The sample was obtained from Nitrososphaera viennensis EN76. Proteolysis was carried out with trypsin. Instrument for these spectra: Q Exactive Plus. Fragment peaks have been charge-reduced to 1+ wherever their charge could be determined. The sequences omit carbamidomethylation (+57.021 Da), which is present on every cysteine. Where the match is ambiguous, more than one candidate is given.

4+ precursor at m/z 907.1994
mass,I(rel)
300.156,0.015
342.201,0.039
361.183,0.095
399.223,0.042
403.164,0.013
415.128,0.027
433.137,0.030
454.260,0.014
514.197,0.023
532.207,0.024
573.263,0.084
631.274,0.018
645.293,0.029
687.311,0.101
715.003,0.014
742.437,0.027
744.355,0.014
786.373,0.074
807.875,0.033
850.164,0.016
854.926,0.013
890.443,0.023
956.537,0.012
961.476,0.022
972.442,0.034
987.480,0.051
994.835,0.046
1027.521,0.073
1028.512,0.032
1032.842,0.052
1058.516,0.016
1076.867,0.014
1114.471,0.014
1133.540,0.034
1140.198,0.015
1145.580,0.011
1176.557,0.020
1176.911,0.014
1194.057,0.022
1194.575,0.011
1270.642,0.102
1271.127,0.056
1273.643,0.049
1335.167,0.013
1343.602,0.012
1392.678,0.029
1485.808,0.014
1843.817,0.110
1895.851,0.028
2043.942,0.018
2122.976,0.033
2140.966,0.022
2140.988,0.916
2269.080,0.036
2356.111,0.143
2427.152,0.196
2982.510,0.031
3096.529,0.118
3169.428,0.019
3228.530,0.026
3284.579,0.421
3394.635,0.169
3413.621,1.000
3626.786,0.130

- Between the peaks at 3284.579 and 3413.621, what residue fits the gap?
  They sit 129.042 apart, and that matches glutamate (E) (residue mass 129.043).

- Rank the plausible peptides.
  VIEGMDVVDKIASKPTVGGDRDNSDQIVNPDDAR - 99%

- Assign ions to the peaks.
  3413.621 [y32] | 2140.988 [y20] | 3284.579 [y31] | 2427.152 [y23] | 2356.111 [y22] | 3096.529 [y29] | 1843.817 [y17] | 687.311 [y6] | 361.183 [y3] | 573.263 [y5] | 786.373 [y7] | 1027.521 [y9] | 1032.842 [y29(3+)] | 399.223 [b4] | 342.201 [b3] | 2269.080 [y21] | 807.875 [y14(2+)] | 2122.976 [y20-H2O] | 433.137 [internal-EGMD] | 645.293 [b6] | 961.476 [y27(3+)] | 2043.942 [y19] | 300.156 [internal-IEG] | 744.355 [b7] | 1485.808 [b14] | 403.164 [internal-GMDV] | 1343.602 [y12]

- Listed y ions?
  y3, y5, y6, y7, y9, y12, y14, y17, y19, y20, y21, y22, y23, y27, y29, y31 and y32.

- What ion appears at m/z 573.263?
  Peak m/z 573.263 -> y5: the last 5 residues (PDDAR), charge 1+.

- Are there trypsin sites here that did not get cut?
  Uncut after K10 and R21; total 2.

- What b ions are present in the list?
  b3, b4, b6, b7 and b14.